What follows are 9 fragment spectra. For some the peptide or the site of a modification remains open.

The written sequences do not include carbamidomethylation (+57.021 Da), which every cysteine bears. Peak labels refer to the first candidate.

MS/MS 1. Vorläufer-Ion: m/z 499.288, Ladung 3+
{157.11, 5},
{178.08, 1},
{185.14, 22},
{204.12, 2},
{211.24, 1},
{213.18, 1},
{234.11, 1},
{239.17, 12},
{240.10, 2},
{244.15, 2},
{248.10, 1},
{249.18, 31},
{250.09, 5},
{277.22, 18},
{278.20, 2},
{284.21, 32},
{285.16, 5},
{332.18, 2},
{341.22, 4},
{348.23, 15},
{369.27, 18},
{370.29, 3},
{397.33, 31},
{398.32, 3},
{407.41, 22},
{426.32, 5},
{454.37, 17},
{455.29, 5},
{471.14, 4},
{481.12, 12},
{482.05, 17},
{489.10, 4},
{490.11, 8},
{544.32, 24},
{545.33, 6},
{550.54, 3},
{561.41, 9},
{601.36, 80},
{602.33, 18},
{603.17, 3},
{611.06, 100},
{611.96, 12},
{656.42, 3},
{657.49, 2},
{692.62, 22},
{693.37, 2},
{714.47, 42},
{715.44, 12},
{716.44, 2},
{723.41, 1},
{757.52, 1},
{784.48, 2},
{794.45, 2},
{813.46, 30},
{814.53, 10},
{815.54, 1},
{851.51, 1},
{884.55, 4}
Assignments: 481.12 (y8++); 407.41 (b3+ +RHL); 277.22 (b2-NH3+)
Assignment: RHLQFNPNKLTK
Confidence: 0.90
PTMs: none
Elemental formula: C67H110N22O17
Theoretical neutral mass: 1494.8419 Da
Intensity explained: 7%
Backbone bonds with an ion: 2 of 11
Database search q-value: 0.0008
Protein match: Serine/threonine-protein kinase CHK1 (CHK1, P38147)
Measured neutral mass: 1494.842 Da
Order taken from the database: R1-L3, F5-K12

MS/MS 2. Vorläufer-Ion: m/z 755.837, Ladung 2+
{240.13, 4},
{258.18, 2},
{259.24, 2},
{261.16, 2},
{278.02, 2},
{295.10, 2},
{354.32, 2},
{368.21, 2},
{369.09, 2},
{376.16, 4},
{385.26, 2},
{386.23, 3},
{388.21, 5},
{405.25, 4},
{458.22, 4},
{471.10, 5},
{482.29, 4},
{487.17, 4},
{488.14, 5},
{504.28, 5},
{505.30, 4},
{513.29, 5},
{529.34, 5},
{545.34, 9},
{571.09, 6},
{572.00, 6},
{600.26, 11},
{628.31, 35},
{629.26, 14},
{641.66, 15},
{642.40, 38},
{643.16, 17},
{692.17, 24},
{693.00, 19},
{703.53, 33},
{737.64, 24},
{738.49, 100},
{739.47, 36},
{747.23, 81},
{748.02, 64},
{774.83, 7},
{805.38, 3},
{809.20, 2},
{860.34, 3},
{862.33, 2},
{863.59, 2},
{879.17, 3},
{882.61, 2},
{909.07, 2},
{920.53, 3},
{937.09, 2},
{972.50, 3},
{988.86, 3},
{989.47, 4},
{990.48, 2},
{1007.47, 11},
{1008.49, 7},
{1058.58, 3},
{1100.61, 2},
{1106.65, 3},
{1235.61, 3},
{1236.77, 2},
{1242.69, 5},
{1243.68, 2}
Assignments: 405.25 (y3+ +EEK); 641.66 (y11++); 471.10 (b4+); 920.53 (b8+); 1106.65 (b10+ +GE); 1235.61 (b11+ +E); 258.18 (y2-H2O+); 388.21 (y3-NH3+); 747.23 (p-H2O++); 1236.77 (b11+ isotope)
Assignment: TQLQGDNYGEEEK
Confidence: 0.95
PTMs: none
Elemental formula: C62H95N17O27
Theoretical neutral mass: 1509.6583 Da
Intensity explained: 18%
Backbone bonds with an ion: 5 of 12
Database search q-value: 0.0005
Protein match: Protein LTV1 (LTV1, P34078)
Measured neutral mass: 1509.659 Da
Order taken from the database: T1-Q2, L3-Q4, G5-Y8, G9-E10, E12-K13

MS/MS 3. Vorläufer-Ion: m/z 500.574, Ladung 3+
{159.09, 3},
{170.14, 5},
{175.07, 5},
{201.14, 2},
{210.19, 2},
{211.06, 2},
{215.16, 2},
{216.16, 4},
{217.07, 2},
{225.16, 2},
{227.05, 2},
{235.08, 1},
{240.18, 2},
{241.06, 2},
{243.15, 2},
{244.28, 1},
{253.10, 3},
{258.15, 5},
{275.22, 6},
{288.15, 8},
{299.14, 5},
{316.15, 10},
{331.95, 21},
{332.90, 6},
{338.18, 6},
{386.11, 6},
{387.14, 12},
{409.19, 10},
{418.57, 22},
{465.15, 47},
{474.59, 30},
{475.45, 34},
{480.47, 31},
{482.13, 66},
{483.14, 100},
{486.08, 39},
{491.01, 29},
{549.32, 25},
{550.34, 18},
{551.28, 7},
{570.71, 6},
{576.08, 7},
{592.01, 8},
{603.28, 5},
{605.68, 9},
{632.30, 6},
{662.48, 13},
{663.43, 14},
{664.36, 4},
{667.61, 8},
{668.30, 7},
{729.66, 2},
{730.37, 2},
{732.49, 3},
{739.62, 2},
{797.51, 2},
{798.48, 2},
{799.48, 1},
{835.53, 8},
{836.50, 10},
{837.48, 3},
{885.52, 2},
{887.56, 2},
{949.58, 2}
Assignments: 288.15 (b3+ +SSL); 475.45 (b9++); 663.43 (y12++ or b13++)
Assignment: SSLLYNNASNSSSR
Confidence: 0.60
Measured neutral mass: 1498.700 Da

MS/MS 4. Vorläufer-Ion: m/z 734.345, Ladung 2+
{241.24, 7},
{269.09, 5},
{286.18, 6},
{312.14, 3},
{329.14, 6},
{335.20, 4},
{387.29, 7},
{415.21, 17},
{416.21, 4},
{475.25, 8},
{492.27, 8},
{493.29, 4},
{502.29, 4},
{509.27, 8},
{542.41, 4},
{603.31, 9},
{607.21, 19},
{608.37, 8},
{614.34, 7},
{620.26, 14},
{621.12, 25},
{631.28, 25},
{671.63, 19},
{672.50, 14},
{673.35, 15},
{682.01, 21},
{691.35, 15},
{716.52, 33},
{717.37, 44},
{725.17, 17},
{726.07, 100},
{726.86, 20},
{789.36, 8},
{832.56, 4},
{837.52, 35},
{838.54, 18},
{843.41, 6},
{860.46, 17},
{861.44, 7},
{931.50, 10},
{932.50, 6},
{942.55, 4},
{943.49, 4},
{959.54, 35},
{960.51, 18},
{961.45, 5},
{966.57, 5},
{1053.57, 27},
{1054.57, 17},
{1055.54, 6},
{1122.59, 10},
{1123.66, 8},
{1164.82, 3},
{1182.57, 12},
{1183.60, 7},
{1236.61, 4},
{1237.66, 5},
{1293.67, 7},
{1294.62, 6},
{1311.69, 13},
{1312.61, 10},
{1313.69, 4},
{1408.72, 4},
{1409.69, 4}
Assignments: 509.27 (y4+); 608.37 (y5+ +V); 837.52 (y8+ +SAA); 966.57 (y9+ +E); 1053.57 (y10+ +S); 1182.57 (y11+ +E); 1311.69 (y12+ +E); 286.18 (b2+ +RE); 415.21 (b3+ +E); 502.29 (b4+ +S); 631.28 (b5+ +E); 789.36 (b7+ +SA); 860.46 (b8+ +A); 959.54 (b9+ +V); 1122.59 (b10+ +Y); 1236.61 (b11+ +N); 329.14 (y3-NH3+); 492.27 (y4-NH3+); 269.09 (b2-NH3+); 614.34 (b5-NH3+); 843.41 (b8-NH3+); 942.55 (b9-NH3+); 387.29 (a3+); 603.31 (a5+); 931.50 (a9+); 725.17 (p-H2O++); 416.21 (b3+ isotope); 493.29 (y4-NH3+ isotope); 838.54 (y8+ isotope); 861.44 (b8+ isotope); 960.51 (b9+ isotope); 1054.57 (y10+ isotope); 1123.66 (b10+ isotope); 1183.60 (y11+ isotope); 1312.61 (y12+ isotope)
Assignment: REESESAAVYNGR
Confidence: 0.99
PTMs: none
Elemental formula: C59H94N20O24
Theoretical neutral mass: 1466.6750 Da
Intensity explained: 49%
Backbone bonds with an ion: 10 of 12
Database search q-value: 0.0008
Protein match: Transcription regulatory protein SNF2 (SNF2, P22082)
Measured neutral mass: 1466.675 Da
Order taken from the database: S6-A7, G12-R13

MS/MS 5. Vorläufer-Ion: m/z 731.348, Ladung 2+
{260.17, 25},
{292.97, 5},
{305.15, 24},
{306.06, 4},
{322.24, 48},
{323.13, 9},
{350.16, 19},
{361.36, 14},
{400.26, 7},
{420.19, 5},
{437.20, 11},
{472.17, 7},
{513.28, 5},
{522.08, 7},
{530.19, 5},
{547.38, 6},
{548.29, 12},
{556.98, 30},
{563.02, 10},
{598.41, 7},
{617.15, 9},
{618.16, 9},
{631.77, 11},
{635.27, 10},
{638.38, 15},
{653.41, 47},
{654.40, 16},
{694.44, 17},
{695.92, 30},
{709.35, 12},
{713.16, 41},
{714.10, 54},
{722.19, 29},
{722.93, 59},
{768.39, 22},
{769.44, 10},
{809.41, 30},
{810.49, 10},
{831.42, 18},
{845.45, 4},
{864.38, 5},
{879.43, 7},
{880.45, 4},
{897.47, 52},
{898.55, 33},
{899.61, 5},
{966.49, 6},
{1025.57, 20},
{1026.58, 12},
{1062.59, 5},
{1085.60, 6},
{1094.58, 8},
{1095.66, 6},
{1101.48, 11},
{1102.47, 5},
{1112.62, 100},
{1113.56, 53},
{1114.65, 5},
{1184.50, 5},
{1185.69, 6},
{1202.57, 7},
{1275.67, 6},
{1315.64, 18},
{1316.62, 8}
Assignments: 260.17 (y2+ +LK); 361.36 (y3+ +T); 653.41 (y5+ +YE); 768.39 (y6+ +D); 897.47 (y7+ +E); 1025.57 (y8+ +K); 513.28 (y8++); 1112.62 (y9+ +S); 556.98 (y9++); 1275.67 (y10+ +Y); 638.38 (y10++); 350.16 (b2+ +WY); 437.20 (b3+ +S); 694.44 (b5+ +KE); 809.41 (b6+ +D); 1101.48 (b8+ +YE); 1202.57 (b9+ +T); 1315.64 (b10+ +L); 879.43 (y7-H2O+); 1094.58 (y9-H2O+); 420.19 (b3-NH3+); 547.38 (b4-H2O+); 548.29 (b4-NH3+); 1184.50 (b9-H2O+); 322.24 (a2+); 654.40 (y5+ isotope); 769.44 (y6+ isotope); 810.49 (b6+ isotope); 898.55 (y7+ isotope); 1026.58 (y8+ isotope); 1102.47 (b8+ isotope); 1113.56 (y9+ isotope); 1316.62 (b10+ isotope)
Assignment: WYSKEDYETLK
Confidence: 0.99
PTMs: none
Elemental formula: C68H96N14O22
Theoretical neutral mass: 1460.6824 Da
Intensity explained: 62%
Backbone bonds with an ion: 9 of 10
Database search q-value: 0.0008
Protein match: Actin-related protein 7 (ARP7, Q12406)
Measured neutral mass: 1460.681 Da
Order taken from the database: Y7-E8

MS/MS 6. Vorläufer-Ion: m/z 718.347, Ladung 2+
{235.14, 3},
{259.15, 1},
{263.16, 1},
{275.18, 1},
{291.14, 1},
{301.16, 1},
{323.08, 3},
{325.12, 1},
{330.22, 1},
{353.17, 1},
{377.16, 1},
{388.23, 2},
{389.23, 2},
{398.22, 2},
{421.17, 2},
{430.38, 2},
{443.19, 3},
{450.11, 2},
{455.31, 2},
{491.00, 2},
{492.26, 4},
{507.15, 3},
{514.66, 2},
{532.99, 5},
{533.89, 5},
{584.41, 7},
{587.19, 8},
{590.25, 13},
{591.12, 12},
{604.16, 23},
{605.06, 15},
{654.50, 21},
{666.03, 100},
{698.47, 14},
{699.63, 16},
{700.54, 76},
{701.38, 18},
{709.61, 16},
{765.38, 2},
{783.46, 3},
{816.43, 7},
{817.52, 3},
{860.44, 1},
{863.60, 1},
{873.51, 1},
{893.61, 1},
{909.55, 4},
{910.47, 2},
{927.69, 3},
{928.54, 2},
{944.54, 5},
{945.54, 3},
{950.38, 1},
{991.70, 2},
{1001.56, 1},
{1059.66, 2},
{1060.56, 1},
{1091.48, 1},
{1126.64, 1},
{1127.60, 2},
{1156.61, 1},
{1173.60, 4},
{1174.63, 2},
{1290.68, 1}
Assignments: 816.43 (y6+); 944.54 (y7+ +K); 1059.66 (y8+ +D); 1173.60 (y9+ +N); 587.19 (y9++); 492.26 (b4+); 783.46 (b6+ +KY); 765.38 (b6-H2O+); 235.14 (a2+); 709.61 (p-H2O++); 817.52 (y6+ isotope); 945.54 (y7+ isotope); 1060.56 (y8+ isotope); 1174.63 (y9+ isotope)
Assignment: YVNDKYSQQYK
Confidence: 0.90
PTMs: none
Elemental formula: C65H94N16O21
Theoretical neutral mass: 1434.6779 Da
Intensity explained: 14%
Backbone bonds with an ion: 5 of 10
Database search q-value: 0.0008
Protein match: Ypt/Rab-type GTPase YPT7 (YPT7, P32939)
Measured neutral mass: 1434.679 Da
Order taken from the database: Y1-V2, S7-K11

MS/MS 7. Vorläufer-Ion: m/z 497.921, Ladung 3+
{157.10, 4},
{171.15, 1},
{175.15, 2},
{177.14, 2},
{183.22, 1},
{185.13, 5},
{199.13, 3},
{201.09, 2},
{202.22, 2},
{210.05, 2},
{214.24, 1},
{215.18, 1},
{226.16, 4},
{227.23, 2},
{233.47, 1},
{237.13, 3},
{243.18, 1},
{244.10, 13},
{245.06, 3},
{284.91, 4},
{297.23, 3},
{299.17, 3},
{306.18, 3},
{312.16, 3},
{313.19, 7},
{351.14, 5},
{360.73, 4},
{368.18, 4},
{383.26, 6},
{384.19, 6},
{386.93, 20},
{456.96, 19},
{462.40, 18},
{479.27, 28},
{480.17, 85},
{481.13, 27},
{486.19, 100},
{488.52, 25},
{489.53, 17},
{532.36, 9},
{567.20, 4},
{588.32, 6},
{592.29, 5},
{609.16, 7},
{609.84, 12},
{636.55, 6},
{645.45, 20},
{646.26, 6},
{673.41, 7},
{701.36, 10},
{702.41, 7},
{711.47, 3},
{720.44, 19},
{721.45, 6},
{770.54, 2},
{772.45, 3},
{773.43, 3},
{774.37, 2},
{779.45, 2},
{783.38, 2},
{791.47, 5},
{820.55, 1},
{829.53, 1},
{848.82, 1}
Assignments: 532.36 (y5+); 720.44 (y7+ +ST); 360.73 (y7++); 791.47 (y8+ +A); 185.13 (b2+ +AL); 299.17 (b3+ +N); 588.32 (b5+ +EC); 701.36 (b6+ +I); 772.45 (b7+ +A); 386.93 (b7++); 645.45 (y12-H2O++); 721.45 (y7+ isotope)
Assignment: ALNECIASTSNALK
Confidence: 0.90
PTMs: only the fixed ones
Elemental formula: C61H106N18O23S
Theoretical neutral mass: 1490.7399 Da
Intensity explained: 19%
Backbone bonds with an ion: 6 of 13
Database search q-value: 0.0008
Protein match: Transcription regulatory protein SNF12 (SNF12, P53628)
Measured neutral mass: 1490.741 Da
Order taken from the database: A1-L2, E4-C5, S8-T9, S10-K14

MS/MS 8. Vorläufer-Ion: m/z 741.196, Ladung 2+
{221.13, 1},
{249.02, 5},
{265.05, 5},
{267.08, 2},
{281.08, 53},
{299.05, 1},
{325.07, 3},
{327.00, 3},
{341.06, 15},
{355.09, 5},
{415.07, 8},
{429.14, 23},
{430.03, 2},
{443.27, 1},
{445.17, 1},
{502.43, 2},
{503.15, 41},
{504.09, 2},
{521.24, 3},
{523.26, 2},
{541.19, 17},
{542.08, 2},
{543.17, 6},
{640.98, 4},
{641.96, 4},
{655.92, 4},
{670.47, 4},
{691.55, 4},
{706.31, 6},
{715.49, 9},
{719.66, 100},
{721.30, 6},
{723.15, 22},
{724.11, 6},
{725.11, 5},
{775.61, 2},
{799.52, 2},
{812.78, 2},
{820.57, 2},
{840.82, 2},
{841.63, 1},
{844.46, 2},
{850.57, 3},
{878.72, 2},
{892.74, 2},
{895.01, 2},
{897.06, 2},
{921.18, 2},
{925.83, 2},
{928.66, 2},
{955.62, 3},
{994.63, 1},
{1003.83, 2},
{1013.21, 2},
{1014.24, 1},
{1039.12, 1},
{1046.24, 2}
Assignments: none made
Assignment: unassigned
Measured neutral mass: 1480.377 Da

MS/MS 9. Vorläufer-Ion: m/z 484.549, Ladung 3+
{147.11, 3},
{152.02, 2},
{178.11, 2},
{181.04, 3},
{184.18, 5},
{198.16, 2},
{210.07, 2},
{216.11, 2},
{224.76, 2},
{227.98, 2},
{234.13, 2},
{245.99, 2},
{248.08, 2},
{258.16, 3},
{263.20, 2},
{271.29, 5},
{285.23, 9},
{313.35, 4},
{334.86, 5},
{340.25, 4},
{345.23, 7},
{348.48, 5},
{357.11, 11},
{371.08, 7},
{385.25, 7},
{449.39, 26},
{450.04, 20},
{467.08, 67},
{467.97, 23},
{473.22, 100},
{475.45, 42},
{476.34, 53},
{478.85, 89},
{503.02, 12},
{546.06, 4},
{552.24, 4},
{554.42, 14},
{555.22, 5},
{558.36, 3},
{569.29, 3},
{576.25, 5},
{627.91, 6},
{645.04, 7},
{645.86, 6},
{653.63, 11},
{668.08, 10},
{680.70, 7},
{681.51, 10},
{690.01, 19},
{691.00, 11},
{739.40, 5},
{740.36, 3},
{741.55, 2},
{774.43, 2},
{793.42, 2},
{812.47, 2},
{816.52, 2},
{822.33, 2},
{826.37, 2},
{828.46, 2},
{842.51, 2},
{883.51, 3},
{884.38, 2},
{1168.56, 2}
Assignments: none made
Assignment: none found
Measured neutral mass: 1450.625 Da

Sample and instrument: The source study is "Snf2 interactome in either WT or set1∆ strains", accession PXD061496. Organism: Saccharomyces cerevisiae. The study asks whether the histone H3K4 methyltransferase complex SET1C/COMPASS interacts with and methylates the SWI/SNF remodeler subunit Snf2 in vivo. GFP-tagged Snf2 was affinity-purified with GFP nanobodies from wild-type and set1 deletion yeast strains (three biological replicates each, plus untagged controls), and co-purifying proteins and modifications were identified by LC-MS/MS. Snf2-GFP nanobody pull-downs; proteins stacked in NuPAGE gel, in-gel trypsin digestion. The protease used was trypsin. Tandem mass spectra were obtained on Orbitrap Fusion. Fragment tolerance: 0.5 m/z.